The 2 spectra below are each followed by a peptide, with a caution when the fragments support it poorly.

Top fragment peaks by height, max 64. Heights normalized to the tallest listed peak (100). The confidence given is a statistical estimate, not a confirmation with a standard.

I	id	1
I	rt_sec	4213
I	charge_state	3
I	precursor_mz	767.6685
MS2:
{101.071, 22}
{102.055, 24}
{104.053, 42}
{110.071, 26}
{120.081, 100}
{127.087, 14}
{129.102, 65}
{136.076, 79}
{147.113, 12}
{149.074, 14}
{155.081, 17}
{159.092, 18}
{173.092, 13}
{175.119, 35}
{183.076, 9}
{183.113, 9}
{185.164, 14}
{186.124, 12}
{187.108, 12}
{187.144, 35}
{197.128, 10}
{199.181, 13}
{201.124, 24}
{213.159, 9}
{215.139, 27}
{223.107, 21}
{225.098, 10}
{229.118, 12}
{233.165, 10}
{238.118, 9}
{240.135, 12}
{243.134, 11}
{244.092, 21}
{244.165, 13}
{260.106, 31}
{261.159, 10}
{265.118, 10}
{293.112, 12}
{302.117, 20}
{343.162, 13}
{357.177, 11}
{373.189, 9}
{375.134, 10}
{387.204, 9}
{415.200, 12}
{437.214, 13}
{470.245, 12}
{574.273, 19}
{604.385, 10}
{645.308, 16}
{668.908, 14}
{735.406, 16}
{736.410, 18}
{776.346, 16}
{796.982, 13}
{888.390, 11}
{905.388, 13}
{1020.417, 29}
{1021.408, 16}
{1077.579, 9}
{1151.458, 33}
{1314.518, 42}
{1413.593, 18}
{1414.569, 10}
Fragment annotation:
101.071,Q immonium
102.055,E immonium
104.053,M immonium
110.071,H immonium
120.081,F immonium
127.087,a2
136.076,Y immonium
155.081,b2
175.119,y1
238.118,b3-CH4SO
244.092,QD internal
260.106,MQ internal
302.117,b3
343.162,QDV internal
373.189,LMQ internal
375.134,MQD internal
387.204,a4
415.200,b4
437.214,y3
574.273,y4
645.308,y5
776.346,y6
888.390,b8
905.388,y7
1020.417,y8
1151.458,y9
1314.518,y10
1413.593,y11
Suggested sequence: GPM[Oxidation]LMQDVVYMDEMAHFDR (confidence 98%)
Modified residues: oxidation on M3
Backbone bonds with an ion: 13 of 18
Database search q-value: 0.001
Stretches of unproven order: G1-P2, M5-V8, F17-D18

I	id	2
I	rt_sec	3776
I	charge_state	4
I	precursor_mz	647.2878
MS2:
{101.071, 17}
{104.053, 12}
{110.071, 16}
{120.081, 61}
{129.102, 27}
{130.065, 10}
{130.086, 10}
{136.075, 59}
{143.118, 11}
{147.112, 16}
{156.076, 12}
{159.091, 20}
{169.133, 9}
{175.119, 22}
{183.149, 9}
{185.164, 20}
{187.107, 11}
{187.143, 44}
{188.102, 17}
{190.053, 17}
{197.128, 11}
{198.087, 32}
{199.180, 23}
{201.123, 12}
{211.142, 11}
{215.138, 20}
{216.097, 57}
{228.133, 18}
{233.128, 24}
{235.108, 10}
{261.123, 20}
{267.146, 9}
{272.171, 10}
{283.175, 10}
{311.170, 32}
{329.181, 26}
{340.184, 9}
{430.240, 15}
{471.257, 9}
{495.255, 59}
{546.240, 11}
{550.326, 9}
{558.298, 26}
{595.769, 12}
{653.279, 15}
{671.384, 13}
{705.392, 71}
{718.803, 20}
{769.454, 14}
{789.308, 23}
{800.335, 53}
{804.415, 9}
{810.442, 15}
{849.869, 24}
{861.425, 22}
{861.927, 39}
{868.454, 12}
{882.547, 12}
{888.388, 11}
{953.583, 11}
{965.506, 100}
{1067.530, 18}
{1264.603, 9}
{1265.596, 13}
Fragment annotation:
101.071,Q immonium
104.053,M immonium
110.071,H immonium
120.081,F immonium
136.075,Y immonium
175.119,y1
546.240,b5
595.769,y9^2
653.279,y10^2
718.803,y11^2
800.335,y12^2
849.869,y13^2
888.388,b8
Suggested sequence: GPMLM[Oxidation]QDVVYMDEMAHFDRER (confidence 50%); or GPM[Oxidation]LMQDVVYMDEMAHFDRER (confidence 40%)

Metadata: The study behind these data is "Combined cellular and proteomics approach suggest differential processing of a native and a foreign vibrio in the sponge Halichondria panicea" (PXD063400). Sample details: organism: Halichondria panicea; material: dissociated sponge cells. Proteolysis was carried out with trypsin. Mass spectrometer: Q Exactive Plus. Fragmentation method: HCD.